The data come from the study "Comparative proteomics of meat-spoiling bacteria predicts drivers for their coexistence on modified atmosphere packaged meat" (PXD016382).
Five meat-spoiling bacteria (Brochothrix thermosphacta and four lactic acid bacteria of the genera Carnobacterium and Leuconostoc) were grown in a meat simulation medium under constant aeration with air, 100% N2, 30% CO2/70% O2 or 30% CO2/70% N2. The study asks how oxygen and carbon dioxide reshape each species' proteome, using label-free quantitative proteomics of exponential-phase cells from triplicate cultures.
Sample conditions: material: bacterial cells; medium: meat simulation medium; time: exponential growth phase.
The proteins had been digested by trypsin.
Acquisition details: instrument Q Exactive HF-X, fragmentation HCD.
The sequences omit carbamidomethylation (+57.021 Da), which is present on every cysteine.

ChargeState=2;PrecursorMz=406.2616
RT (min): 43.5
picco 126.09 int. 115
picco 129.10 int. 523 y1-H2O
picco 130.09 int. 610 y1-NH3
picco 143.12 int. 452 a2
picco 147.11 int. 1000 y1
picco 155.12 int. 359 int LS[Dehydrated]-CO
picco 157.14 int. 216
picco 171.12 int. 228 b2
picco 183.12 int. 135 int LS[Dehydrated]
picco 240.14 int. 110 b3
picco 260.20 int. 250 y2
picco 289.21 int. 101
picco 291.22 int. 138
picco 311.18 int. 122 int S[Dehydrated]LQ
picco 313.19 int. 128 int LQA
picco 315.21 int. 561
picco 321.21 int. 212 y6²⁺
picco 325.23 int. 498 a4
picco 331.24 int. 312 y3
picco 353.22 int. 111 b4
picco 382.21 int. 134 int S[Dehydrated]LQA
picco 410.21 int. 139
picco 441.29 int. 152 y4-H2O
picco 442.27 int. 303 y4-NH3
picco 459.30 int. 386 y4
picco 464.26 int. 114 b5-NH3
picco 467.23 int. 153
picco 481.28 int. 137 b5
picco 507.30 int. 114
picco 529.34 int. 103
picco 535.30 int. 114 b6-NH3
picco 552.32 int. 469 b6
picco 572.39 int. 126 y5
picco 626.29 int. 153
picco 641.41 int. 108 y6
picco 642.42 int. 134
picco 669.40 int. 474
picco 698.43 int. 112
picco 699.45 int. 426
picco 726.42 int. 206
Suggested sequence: GLS[Dehydrated]LQAIK
Probability correct: 0.90
Mods: dehydration on S3
Calculated mass: 810.4963 Da
Precursor mass error: +15.1 ppm
Share of listed intensity explained: 69%
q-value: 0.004